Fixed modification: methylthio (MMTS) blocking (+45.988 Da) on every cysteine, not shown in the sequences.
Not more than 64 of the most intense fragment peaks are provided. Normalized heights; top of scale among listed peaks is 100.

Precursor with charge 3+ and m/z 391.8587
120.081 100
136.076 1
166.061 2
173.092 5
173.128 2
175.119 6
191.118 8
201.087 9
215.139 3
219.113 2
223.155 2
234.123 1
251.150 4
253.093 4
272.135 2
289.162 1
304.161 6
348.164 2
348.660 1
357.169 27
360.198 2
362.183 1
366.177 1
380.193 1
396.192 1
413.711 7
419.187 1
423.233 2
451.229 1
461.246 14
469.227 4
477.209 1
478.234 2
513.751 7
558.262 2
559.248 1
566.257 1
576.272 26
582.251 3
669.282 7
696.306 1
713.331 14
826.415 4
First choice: FAELHDTANR - secure
Mods: none; Formula: C50H76N16O17; Theoretical neutral mass: 1172.5574 Da; Mass error: -2.7 ppm; Matched intensity: 85%; Cleavages seen: 8 of 9; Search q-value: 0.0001; Source protein: Uncharacterized protein (AXG93_399s1250, A0A176WL04); Species: Marchantia polymorpha; Order not fixed by the main ion series: L4-H5
Fragment ions: 120.081 = imm. F; 173.092 = internal TA; 175.119 = y1; 191.118 = a2; 201.087 = internal AE; 219.113 = b2; 223.155 = internal LH-CO; 251.150 = internal LH; 253.093 = internal HD; 272.135 = y2-NH3; 289.162 = y2; 348.164 = b6-H2O++; 348.660 = y6-NH3++; 357.169 = b6++; 360.198 = y3; 362.183 = internal ELH-H2O; 366.177 = internal LHD; 380.193 = internal ELH; 413.711 = y7++; 451.229 = internal AELH; 469.227 = y8-H2O++; 478.234 = y8++; 513.751 = y9++; 558.262 = y5-H2O; 559.248 = y5-NH3; 576.272 = y5; 696.306 = y6-NH3; 713.331 = b6; 826.415 = y7

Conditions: The sample originates from Marchantia polymorpha. Proteolysis was carried out with trypsin. Spectra from Orbitrap Exploris 480, fragmentation method HCD.